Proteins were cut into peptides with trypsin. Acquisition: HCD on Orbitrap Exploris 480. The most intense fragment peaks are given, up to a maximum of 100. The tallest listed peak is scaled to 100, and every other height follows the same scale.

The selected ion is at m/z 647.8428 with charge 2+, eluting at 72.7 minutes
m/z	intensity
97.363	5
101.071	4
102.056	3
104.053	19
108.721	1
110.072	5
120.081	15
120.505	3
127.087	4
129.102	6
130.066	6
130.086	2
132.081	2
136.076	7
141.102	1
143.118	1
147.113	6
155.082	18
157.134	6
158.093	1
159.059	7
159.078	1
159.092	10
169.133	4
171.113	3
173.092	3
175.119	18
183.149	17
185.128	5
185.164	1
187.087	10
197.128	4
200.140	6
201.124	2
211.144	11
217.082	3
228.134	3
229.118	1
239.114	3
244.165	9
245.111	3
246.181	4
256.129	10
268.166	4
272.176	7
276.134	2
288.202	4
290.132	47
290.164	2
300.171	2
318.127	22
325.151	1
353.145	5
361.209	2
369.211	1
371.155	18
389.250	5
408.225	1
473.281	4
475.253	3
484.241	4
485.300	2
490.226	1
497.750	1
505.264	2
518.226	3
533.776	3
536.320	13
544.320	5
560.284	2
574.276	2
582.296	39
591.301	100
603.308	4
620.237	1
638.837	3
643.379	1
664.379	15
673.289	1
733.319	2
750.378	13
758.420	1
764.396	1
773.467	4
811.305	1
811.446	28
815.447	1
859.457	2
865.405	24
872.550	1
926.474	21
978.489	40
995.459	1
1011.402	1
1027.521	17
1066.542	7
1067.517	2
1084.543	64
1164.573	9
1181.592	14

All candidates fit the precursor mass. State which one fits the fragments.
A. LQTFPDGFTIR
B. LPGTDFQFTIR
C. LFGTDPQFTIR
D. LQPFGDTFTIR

Answer B: LPGTDFQFTIR.

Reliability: 0.99
Fragment ions:
101.071: Q immonium
120.081: F immonium
127.087: int(PG-CO)
155.082: int(PG)
158.093: y1-NH3
159.078: int(GT)
175.119: y1
183.149: a2
211.144: b2
217.082: int(TD)
256.129: int(PGT)
268.166: b3
276.134: int(FQ)
288.202: y2
369.211: b4
371.155: int(PGTD)
389.250: y3
484.241: b5
505.264: y8-H2O^2+
518.226: int(PGTDF)
536.320: y4
582.296: y10-H2O^2+
591.301: y10^2+
638.837: precursor-H2O^2+
664.379: y5
811.446: y6
926.474: y7
1027.521: y8
1066.542: y9-H2O
1067.517: y9-NH3
1084.543: y9
1164.573: y10-NH3
1181.592: y10
Looks chimeric with: MWLDFQNDVK [z=2] - y1 147.113, y2 246.181, b2 318.127, y3 361.209, y4 475.253, y5 603.308, y6 750.378, y7 865.405, y8 978.489